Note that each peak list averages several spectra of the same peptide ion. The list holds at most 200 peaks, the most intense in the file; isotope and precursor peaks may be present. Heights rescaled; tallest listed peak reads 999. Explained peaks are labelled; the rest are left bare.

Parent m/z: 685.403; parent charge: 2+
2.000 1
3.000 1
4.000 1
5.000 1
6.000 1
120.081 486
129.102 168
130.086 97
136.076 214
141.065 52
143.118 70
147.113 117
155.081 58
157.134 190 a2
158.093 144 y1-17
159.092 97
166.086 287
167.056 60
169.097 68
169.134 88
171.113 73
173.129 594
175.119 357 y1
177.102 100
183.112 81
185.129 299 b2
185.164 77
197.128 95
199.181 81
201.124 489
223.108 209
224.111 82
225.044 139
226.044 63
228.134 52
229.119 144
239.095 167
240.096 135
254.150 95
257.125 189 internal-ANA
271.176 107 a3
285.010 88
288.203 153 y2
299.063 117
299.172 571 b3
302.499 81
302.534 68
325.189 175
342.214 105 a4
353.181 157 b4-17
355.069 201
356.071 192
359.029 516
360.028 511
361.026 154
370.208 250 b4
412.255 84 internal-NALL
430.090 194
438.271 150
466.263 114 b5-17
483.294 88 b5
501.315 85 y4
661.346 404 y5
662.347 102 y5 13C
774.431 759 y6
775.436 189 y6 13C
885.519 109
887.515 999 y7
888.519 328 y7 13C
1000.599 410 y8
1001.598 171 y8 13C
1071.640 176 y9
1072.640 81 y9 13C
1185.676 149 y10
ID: LANALLIC[+57.0215]NVIR - 99%
Mods: carbamidomethylation on C8 | Elemental formula: C60H108N18O16S | Intensity explained: 48% | Bonds covered: 9 of 11

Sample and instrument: The sample derives from Escherichia coli. Fragmentation = HCD.